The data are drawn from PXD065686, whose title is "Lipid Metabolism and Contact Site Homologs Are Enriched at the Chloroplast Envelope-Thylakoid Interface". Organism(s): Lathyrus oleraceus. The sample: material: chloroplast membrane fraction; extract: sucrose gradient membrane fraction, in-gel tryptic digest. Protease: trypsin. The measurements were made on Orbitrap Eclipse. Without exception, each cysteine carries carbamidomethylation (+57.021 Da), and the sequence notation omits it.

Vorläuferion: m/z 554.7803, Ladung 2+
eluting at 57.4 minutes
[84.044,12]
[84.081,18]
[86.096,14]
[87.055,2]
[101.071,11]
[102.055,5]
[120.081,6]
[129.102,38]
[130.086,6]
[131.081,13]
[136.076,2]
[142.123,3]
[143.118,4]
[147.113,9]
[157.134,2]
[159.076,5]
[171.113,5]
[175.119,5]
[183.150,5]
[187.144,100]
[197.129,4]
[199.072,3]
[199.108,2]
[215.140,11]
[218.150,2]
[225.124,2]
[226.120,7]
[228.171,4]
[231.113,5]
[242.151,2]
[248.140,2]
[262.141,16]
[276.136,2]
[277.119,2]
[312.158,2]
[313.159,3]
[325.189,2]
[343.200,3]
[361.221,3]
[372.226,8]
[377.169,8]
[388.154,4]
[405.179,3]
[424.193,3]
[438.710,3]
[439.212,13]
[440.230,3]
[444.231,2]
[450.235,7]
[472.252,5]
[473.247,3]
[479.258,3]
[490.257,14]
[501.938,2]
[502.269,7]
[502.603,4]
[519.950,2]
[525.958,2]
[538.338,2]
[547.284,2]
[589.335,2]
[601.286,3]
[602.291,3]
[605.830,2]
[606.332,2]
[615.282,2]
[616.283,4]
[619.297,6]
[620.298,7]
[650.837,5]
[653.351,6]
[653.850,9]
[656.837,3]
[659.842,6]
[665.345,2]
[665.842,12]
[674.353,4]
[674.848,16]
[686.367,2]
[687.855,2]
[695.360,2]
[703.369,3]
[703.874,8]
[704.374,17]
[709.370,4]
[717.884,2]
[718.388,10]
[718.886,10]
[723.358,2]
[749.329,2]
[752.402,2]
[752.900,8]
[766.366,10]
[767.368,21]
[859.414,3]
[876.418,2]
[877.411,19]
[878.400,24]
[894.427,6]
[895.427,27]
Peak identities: 84.044 = imm. E-18 | 84.081 = imm. K-17 | 86.096 = imm. L/I | 101.071 = imm. Q | 102.055 = imm. E | 120.081 = imm. F | 129.102 = y1-18 | 130.086 = y1-17 | 147.113 = y1 | 187.144 = a2 | 197.129 = b2-18 | 215.140 = b2 | 262.141 = y2 | 325.189 = b3-18 | 343.200 = b3 | 377.169 = y3 | 405.179 = int. QFE | 438.710 = y7-18^2 | 472.252 = b4-18 | 473.247 = b4-17 | 601.286 = y5-18 | 602.291 = b5-17 | 749.329 = y6-17 | 766.366 = y6 | 876.418 = y7-18 | 877.411 = y7-17 | 894.427 = y7
Shortlist:
1) TIQFELDDK, secure
Formula: C49H77N11O18 | Calculated monoisotopic mass: 1107.5448 Da | Bond coverage: 5 of 8 | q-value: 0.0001 | Measured neutral mass: 1107.546 Da | Order not shown by the fragments: T1-I2, F4-L6